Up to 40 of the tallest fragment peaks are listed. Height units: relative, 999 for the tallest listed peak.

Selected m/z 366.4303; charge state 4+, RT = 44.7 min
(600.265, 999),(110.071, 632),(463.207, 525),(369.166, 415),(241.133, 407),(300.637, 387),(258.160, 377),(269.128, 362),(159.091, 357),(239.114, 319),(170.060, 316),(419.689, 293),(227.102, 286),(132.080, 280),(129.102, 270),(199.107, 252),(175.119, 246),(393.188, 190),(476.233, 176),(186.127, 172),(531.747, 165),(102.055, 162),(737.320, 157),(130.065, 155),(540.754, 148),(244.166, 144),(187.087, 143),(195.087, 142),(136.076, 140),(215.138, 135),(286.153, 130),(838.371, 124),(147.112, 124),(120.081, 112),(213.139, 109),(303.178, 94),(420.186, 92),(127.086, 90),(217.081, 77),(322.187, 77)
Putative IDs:
1) WVPEITHHC(+57.02)QR 0.99
Theoretical neutral mass: 1461.6936 Da | Precursor mass error: -1.0 ppm
Annotation: y1 = 175.119, y2 = 303.178, y3 = 463.207, y4 = 600.265, y4^2 = 300.637, y5 = 737.320, y5^2 = 369.166, y6 = 838.371, y6^2 = 419.689, y7^2 = 476.233, y8^2 = 540.754, y9^3 = 393.188, b2 = 286.153, y8-18^2 = 531.747, a2 = 258.160, int(PE-28) = 199.107, int(IT) = 215.138, int(PE) = 227.102, int(TH) = 239.114, immonium E = 102.055, immonium H = 110.071, immonium W = 159.091

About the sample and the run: The biological material was derived from Dreissena rostriformis bugensis. Experimental condition: material: digestive gland. Digestion protease: trypsin. These spectra were measured on Q Exactive HF-X.